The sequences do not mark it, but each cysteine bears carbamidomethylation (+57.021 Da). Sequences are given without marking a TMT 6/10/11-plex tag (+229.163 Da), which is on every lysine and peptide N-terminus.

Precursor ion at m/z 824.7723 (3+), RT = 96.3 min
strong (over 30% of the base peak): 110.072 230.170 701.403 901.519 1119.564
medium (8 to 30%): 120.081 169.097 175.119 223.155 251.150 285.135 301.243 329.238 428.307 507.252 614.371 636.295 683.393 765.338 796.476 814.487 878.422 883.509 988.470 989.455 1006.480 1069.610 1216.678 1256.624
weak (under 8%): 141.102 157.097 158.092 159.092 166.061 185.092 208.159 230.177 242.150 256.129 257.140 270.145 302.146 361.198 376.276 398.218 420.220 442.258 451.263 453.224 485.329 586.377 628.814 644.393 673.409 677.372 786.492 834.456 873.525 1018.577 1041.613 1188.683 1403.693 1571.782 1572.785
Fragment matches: 175.119 is y1; 420.220 is y4; 507.252 is y5; 636.295 is y6; 765.338 is y7; 878.422 is y8; 1006.480 is y9; 1119.564 is y10; 1256.624 is y11; 628.814 is y11 2+; 1403.693 is y12; 1571.782 is y14; 329.238 is b1; 428.307 is b2; 485.329 is b3; 614.371 is b4; 701.403 is b5; 814.487 is b6; 901.519 is b7; 1069.610 is b9; 1216.678 is b10; 677.372 is b11 2+; 158.092 is y1-NH3; 302.146 is y3-NH3; 988.470 is y9-H2O; 989.455 is y9-NH3; 683.393 is b5-H2O; 796.476 is b6-H2O; 883.509 is b7-H2O; 301.243 is a1; 586.377 is a4; 673.409 is a5; 786.492 is a6; 873.525 is a7; 1041.613 is a9; 1188.683 is a10; 141.102 is PA-CO internal; 157.097 is VG internal; 169.097 is PA internal; 185.092 is SP internal; 223.155 is HL-CO internal; 242.150 is LQ internal; 251.150 is HL internal; 256.129 is SPA internal; 257.140 is FH-CO internal; 285.135 is FH internal; 398.218 is FHL internal; 453.224 is PAFH internal; 110.072 is H immonium; 120.081 is F immonium; 230.170 is intact tag; 1572.785 is y14 iso1
Rank 1: VVGESLSPAFHLQLEESTGSR (confidence 99%)
Modified residues: only the fixed ones; Error: +3.7 ppm; Cleavages seen: 17 of 20; From protein: Serine palmitoyltransferase 1 (SPTLC1, O15269); Species: Homo sapiens

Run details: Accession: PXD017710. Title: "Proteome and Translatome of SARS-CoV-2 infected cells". Source species: Homo sapiens. Recorded for this sample: run type: fraction series; material: cells; fraction: 7. Proteins were digested with trypsin. The spectra come from Q Exactive HF, and fragmentation was by HCD.